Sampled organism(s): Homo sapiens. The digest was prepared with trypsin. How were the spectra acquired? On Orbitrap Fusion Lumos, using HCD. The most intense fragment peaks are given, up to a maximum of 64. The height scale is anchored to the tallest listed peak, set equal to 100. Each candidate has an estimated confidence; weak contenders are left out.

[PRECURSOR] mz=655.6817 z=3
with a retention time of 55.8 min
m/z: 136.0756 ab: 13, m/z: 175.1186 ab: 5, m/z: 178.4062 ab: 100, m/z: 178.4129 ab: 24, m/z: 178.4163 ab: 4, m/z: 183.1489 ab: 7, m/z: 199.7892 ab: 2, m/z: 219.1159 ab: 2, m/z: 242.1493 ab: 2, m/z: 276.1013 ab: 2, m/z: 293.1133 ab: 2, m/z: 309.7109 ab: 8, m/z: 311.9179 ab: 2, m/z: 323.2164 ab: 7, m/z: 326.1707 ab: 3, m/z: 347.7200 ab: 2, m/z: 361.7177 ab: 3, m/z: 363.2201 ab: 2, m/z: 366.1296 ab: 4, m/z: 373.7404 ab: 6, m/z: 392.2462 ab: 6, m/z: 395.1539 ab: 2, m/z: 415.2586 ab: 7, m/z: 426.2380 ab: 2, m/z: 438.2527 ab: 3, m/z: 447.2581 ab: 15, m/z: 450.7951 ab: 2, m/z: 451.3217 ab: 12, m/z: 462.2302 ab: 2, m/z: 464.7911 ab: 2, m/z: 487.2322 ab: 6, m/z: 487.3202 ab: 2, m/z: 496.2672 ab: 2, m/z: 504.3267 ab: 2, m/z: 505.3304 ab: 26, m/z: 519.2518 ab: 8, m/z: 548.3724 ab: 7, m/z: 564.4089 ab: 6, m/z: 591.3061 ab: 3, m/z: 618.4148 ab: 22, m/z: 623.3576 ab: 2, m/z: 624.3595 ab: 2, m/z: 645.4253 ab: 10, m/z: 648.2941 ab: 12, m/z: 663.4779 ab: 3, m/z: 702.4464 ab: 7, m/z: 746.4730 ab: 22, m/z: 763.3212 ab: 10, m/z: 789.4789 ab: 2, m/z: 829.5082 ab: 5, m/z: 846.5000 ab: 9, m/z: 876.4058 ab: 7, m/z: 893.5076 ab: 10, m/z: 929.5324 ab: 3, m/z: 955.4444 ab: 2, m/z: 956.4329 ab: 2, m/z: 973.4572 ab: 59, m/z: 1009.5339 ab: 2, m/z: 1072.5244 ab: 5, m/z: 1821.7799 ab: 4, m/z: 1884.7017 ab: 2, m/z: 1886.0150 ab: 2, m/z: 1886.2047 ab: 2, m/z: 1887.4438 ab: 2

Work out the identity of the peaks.
- y(1) +R, 175.1186
- y(4) +ASE, 462.2302
- y(5) +G, 519.2518
- y(6) +E, 648.2941
- y(7) +D, 763.3212
- y(8) +L, 876.4058
- y(9) +P, 973.4572
- y(9)^2+, 487.2322
- y(10) +V, 1072.5244
- b(1) +(tmtpro)-S, 392.2462
- b(2) +L, 505.3304
- b(3) +L, 618.4148
- b(4) +Q, 746.4730
- b(5) +M(ox), 893.5076
- y(9)-18, 955.4444
- y(9)-17, 956.4329
- b(2)-18, 487.3202
- b(5)-64, 829.5082
- int PLD, 326.1707

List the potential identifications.
(tmtpro)-SLLQM(ox)VPLDEGASER
Chance of being right: 99%

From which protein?
Inositol polyphosphate 5-phosphatase OCRL (OCRL, Q01968), residues 716 to 730.